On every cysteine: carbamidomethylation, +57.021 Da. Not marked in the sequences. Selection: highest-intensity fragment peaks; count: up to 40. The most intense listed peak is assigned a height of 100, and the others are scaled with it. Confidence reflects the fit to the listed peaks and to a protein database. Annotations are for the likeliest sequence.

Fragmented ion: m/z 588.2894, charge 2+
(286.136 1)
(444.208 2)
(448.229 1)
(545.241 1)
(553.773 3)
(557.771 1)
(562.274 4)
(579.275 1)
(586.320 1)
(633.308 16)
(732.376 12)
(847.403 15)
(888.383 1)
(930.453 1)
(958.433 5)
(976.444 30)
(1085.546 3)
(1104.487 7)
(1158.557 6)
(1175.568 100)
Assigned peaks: 448.23 y3 +CLR | 562.27 y4 +N | 633.31 y5 +A | 732.38 y6 +V | 847.40 y7 +D | 976.44 y8 +E | 444.21 b4 | 888.38 b8 | 545.24 y4-17 | 958.43 y8-18 | 1175.57 p | 286.14 int. DVA
Interpretation: AKEDVANCLR
Conf.: firm, 99%
Modified residues: only the fixed ones
Elemental formula: C47H82N16O17S
Calculated mass: 1174.5765 Da
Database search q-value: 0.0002
Species: Periconia digitata

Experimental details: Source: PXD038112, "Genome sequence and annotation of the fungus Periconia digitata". Organism: Periconia digitata. Sample details: strain: Y3 (CNCM I-4278); material: mycelium. Protease used: trypsin. The experiment used timsTOF Pro as its mass spectrometer.